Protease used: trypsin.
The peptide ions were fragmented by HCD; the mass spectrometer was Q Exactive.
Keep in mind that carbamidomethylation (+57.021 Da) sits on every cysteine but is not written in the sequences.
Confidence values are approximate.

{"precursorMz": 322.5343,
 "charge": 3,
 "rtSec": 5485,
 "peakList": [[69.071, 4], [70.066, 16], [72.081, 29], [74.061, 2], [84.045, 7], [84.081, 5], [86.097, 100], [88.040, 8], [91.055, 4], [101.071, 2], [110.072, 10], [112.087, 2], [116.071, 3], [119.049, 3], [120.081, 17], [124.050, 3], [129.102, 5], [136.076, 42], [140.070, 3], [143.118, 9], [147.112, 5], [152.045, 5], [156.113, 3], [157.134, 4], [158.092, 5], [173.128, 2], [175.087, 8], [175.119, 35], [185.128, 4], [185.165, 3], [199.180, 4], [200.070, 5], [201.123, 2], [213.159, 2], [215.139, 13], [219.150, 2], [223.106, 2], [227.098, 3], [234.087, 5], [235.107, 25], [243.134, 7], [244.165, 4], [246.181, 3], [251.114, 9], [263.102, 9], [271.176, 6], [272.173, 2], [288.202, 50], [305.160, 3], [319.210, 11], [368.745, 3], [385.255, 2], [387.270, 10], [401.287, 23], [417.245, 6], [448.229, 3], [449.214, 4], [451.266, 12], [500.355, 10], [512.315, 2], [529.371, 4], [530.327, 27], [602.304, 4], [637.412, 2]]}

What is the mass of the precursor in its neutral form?
It comes to 964.581 Da, via (m/z − 1.00728) × 3.

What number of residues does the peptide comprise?
Peptide length = 8 residues.

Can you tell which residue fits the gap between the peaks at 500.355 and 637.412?
The spacing comes out at 137.057. That corresponds to histidine (H), residue mass 137.059.

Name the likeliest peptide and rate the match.
QTVHLVLR
Confidence: 99%
Lower-ranked matches: none found

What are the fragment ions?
{"y1": 175.119, "y2": 288.202, "y3": 387.270, "y4": 500.355, "y5": 637.412, "y5^2+": 319.210, "y6^2+": 368.745, "y1-NH3": 158.092, "y2-NH3": 271.176, "b4-H2O": 448.229, "b4-NH3": 449.214, "a1": 101.071, "internal TV-CO": 173.128, "internal LV-CO": 185.165, "internal TV": 201.123, "internal LV": 213.159, "internal TVHL": 451.266, "immonium V": 72.081, "immonium T": 74.061, "immonium Q-NH3": 84.045, "immonium L/I": 86.097, "immonium H": 110.072, "immonium R-NH3": 112.087}